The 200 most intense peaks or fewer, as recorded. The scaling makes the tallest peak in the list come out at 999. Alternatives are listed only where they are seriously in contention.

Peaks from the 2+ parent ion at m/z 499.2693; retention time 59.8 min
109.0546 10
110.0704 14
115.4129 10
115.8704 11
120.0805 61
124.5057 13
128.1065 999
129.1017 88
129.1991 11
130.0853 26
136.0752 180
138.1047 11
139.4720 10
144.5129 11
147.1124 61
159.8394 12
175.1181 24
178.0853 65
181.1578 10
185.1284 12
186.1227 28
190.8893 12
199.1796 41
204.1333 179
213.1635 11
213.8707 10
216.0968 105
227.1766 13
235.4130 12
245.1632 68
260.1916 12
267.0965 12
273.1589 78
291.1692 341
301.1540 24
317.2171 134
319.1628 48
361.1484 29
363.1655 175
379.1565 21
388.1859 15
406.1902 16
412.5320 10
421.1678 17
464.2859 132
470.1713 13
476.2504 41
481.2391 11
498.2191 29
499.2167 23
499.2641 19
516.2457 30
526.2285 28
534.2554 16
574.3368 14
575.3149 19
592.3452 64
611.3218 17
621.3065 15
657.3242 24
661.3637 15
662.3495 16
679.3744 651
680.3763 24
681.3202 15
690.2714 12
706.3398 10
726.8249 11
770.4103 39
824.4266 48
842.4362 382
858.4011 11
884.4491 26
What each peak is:
147.11 → y1 +K
204.13 → y2 +G
317.22 → y3 +L
464.29 → y4 +F
592.35 → y5 +Q
679.37 → y6 +S
842.44 → y7 +Y
319.16 → b2 +(+42.01)-LY
406.19 → b3 +S
534.26 → b4 +Q
681.32 → b5 +F
129.10 → y1-H2O
130.09 → y1-NH3
186.12 → y2-H2O
575.31 → y5-NH3
661.36 → y6-H2O
662.35 → y6-NH3
824.43 → y7-H2O
301.15 → b2-H2O
388.19 → b3-H2O
516.25 → b4-H2O
128.11 → a1
291.17 → a2
216.10 → internal SQ
361.15 → internal YSQ-H2O
363.17 → internal SQF
379.16 → internal YSQ
476.25 → internal SQFL
526.23 → internal YSQF
120.08 → imm F
136.08 → imm Y
680.38 → y6 13C
Candidate: (+42.01)-LYSQFLGK
Probability correct: 99%
Lower-ranked matches: n/a
Modified residues: acetylation on the N-terminus; Calculated monoisotopic mass: 996.5280 Da

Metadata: The sample analysed here came from Homo sapiens. Enzymatic digestion was performed using trypsin. Spectra were acquired by HCD fragmentation.